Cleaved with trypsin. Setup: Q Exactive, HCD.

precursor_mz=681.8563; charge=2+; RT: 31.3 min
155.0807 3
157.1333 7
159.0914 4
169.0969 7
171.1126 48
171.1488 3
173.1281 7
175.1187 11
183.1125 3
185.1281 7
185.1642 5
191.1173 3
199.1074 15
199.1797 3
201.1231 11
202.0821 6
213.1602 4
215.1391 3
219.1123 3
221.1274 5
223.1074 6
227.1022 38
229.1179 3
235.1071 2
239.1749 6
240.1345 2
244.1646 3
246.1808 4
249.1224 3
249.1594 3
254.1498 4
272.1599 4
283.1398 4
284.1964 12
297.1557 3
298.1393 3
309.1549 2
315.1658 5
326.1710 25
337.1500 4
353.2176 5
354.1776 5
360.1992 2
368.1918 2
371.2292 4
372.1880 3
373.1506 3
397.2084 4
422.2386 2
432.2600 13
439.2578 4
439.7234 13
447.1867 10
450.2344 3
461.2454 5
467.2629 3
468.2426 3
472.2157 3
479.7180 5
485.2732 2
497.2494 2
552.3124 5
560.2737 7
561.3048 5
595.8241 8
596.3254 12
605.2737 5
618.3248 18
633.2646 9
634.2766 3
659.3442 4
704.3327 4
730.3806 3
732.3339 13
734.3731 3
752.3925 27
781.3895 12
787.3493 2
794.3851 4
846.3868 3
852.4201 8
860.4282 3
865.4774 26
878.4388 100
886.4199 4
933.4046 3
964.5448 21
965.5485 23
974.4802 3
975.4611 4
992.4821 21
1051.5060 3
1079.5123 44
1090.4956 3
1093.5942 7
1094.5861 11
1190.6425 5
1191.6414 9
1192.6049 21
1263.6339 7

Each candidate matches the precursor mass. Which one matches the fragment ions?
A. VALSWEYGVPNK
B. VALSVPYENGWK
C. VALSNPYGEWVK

Option: C; peptide: VALSNPYGEWVK.

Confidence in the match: 99%
Assigned peaks: y2 246.1808, y3 432.2600, y4 561.3048, y5 618.3248, y6 781.3895, y7 878.4388, y7++ 439.7234, y8 992.4821, y9 1079.5123, y10 1192.6049, y11 1263.6339, b2 171.1126, b3 284.1964, b4 371.2292, b5 485.2732, y7-H2O 860.4282, y8-H2O 974.4802, y8-NH3 975.4611, b4-H2O 353.2176, b5-H2O 467.2629, b5-NH3 468.2426, internal AL-CO 157.1333, internal LS-CO 173.1281, internal LS-H2O 183.1125, internal AL 185.1281, internal LS 201.1231, internal SN 202.0821, internal ALS-H2O 254.1498, internal ALS 272.1599, internal LSN-H2O 297.1557, internal LSN 315.1658, internal GEW 373.1506, internal PYGE 447.1867, internal GEWV 472.2157, internal PYGEW 633.2646, internal PYGEWV 732.3339, imm(W) 159.0914
Likely interfering peptide: VAPEVIAEYTIR (2+, m/z 680.88): y1 175.1187, b4 397.2084, y4 552.3124, y6 752.3925, y7 865.4774, y8 964.5448, y9 1093.5942, y10 1190.6425